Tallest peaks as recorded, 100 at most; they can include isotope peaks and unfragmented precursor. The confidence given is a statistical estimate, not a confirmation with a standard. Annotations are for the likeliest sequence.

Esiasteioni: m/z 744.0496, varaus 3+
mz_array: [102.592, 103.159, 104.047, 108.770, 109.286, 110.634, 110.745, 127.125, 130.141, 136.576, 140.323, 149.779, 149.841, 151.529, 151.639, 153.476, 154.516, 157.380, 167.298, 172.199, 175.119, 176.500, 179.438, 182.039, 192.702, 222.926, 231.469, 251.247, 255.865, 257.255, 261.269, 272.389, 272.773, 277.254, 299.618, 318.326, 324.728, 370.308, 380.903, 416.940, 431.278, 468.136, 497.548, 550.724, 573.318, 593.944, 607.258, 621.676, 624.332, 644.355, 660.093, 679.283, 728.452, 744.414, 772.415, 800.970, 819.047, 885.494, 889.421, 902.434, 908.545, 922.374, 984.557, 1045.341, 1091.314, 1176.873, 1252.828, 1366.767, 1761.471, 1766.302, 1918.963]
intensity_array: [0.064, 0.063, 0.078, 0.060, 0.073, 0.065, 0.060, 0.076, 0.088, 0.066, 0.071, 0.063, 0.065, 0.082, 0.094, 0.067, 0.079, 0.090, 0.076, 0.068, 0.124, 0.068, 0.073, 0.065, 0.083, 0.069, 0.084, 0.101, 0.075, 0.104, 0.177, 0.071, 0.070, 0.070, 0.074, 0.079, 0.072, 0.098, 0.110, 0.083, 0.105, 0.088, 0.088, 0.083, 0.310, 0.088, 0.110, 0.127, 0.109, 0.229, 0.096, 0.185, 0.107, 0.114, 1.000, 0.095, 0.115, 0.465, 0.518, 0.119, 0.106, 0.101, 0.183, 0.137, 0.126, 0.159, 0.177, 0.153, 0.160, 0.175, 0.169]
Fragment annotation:
772.415,b5
889.421,y8
885.494,b6
573.318,b3
644.355,b4
679.283,y6
984.557,b7
175.119,y1
744.414,a5
130.141,reporter
127.125,reporter
Leading candidate: [+229.1629]-QSQAQIVIDEPLMGSNDR
Confidence in the match: 90%
Close rivals: none close
Modified residues: a TMT 6/10/11-plex tag on the N-terminus; Chemical formula: C90[13C]4H157N26[15N]O33S; Calculated monoisotopic mass: 2229.1262 Da; Error: +0.3 ppm; Bond coverage: 8 of 17; Taxon: Mytilus galloprovincialis; Residues whose order the peaks leave open: Q1-Q3, I8-E10, P11-L12, M13-D17

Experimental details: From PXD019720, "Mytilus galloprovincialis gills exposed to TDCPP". Species: Mytilus galloprovincialis. Proteins were subjected to digestion with trypsin. For these measurements the instrument was LTQ Orbitrap Elite.